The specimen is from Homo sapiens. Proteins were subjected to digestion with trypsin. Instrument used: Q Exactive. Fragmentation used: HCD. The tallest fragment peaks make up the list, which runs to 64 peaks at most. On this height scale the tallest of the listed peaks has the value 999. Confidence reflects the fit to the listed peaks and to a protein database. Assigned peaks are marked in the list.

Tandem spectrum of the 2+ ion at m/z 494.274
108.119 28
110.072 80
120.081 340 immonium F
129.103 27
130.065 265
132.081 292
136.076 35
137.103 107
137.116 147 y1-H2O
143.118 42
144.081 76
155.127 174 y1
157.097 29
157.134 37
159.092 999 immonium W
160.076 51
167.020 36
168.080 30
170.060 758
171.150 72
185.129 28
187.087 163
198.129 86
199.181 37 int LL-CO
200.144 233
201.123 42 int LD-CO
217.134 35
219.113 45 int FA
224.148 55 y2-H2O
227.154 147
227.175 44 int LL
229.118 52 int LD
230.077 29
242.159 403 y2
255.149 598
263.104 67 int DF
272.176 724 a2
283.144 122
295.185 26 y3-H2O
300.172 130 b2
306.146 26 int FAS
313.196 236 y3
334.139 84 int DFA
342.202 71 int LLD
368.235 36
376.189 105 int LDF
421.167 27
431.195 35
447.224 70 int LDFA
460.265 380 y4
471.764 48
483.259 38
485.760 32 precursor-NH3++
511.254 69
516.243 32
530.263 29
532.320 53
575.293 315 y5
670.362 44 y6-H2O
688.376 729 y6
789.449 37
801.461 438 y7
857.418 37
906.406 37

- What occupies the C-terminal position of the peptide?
  K (lysine).

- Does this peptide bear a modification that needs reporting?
  Yes, a heavy SILAC label on K8.

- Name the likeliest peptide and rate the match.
  #1 WLLDFASK(+8)	99%

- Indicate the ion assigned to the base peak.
  The peak at m/z 159.092 is immonium W: the immonium ion of tryptophan.

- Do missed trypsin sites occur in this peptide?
  No site was missed.

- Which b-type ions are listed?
  b2.